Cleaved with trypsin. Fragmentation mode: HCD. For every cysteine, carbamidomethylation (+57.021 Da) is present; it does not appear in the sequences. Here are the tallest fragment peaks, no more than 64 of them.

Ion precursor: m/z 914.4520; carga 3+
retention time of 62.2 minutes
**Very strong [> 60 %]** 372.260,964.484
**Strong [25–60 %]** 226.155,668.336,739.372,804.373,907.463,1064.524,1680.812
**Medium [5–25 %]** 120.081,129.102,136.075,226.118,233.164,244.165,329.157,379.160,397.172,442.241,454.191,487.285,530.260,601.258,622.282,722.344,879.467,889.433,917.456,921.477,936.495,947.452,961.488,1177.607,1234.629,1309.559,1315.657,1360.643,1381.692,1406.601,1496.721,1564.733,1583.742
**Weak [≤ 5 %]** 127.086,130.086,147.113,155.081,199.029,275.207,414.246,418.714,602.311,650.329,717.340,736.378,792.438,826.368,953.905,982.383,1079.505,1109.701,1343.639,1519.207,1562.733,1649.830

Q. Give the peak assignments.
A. 964.484: b9; 372.260: y3; 739.372: b6; 1064.524: y9; 1680.812: y15; 804.373: y7; 226.155: int PK; 668.336: b5; 907.463: b8; 129.102: y1-H2O; 1234.629: y11; 889.433: y16²⁺; 120.081: immonium F; 917.456: y8; 442.241: b3; 879.467: a8; 397.172: int PPSD; 226.118: int PAG; 1360.643: b13; 1564.733: b15; 329.157: b2; 601.258: int PPSDFG; 947.452: b9-NH3; 1381.692: y12; 487.285: y4; 722.344: b6-NH3; 1496.721: y13; 1583.742: y14; 1177.607: y10; 717.340: y6; 127.086: int GP-CO; 147.113: y1; 602.311: y5; 130.086: y1-NH3; 414.246: a3; 275.207: y2; 418.714: b7²⁺; 155.081: int GP; 650.329: b5-H2O

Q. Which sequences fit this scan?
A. (carb)-ERIPEAPAGPPSDFGLFLSDDDPKK - firm